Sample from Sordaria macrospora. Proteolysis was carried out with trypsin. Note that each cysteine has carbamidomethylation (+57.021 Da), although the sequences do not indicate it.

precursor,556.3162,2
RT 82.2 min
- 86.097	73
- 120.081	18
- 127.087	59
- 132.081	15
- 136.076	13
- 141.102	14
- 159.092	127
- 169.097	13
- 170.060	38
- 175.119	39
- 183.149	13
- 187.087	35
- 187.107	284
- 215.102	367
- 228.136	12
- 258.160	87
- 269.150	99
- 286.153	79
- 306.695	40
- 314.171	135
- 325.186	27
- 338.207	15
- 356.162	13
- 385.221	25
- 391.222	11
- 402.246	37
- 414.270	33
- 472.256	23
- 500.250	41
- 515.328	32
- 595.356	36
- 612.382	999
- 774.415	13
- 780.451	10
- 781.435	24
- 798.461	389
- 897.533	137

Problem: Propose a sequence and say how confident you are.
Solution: N(+0.98)VVWPINLR [0.98]

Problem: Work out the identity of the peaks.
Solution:
- Imm-L/I, 86.097
- Imm-W, 159.092
- y1+, 175.119
- a2+, 187.107
- b2+, 215.102
- internal IN, 228.136
- internal VW-CO, 258.160
- internal VW, 286.153
- y5++, 306.695
- b3+, 314.171
- internal PIN, 325.186
- y3-NH3+, 385.221
- y6-NH3++, 391.222
- y3+, 402.246
- a4+, 472.256
- b4+, 500.250
- y4+, 515.328
- y5-NH3+, 595.356
- y5+, 612.382
- y6-NH3+, 781.435
- y6+, 798.461
- y7+, 897.533

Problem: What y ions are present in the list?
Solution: y1, y3, y4, y5, y6 and y7.